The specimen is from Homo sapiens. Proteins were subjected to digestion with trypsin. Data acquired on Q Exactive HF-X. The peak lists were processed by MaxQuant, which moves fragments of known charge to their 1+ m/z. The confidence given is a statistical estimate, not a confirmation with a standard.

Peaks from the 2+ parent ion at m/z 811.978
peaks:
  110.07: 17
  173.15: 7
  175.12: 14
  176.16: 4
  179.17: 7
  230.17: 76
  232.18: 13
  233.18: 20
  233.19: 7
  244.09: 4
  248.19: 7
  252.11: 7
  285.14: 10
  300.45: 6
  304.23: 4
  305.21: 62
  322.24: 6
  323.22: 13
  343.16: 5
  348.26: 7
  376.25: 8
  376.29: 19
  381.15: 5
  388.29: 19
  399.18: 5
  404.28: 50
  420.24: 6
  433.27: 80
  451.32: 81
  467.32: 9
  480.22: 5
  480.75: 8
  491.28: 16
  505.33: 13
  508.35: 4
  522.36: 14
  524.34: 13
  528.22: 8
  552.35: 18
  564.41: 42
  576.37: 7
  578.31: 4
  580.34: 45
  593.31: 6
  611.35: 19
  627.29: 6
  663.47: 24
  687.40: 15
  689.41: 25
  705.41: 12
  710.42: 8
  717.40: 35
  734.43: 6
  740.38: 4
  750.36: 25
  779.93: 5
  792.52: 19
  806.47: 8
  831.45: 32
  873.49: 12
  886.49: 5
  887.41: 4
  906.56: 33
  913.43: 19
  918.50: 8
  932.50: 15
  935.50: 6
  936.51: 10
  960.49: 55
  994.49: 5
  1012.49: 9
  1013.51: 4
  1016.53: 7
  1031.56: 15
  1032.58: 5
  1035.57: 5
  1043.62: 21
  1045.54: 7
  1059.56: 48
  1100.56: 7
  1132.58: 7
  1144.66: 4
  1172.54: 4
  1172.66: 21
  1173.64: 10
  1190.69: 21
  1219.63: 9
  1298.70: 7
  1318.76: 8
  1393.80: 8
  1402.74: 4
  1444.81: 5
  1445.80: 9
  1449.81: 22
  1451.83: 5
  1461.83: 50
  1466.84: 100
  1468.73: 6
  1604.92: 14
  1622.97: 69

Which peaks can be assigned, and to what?
y1: 451.32
y2: 564.41
y3: 663.47
y4: 792.52
y5: 906.56
y6: 1043.62
y7: 1190.69
b1: 433.27
b2: 580.34
b3: 717.40
b4: 831.45
b5: 960.49
b5²⁺: 480.75
b6: 1059.56
b7-NH3²⁺: 578.31
a2: 552.35
a3: 689.41
a5: 932.50
a6: 1031.56
internal NEV: 343.16
internal HNE: 381.15
internal FHN: 399.18
internal HNEV: 480.22
internal FHNE: 528.22
immonium H: 110.07
intact tag: 305.21

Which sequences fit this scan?
#1 [TMTpro]-QFHNEVLK[TMTpro] | confident, 99%

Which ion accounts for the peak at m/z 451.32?
The peak at m/z 451.32 belongs to y1, i.e. the last residue (K), charge 1+.

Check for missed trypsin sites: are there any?
No site was missed.

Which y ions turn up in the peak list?
y1, y2, y3, y4, y5, y6 and y7.

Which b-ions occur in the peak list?
b1, b2, b3, b4, b5 and b6.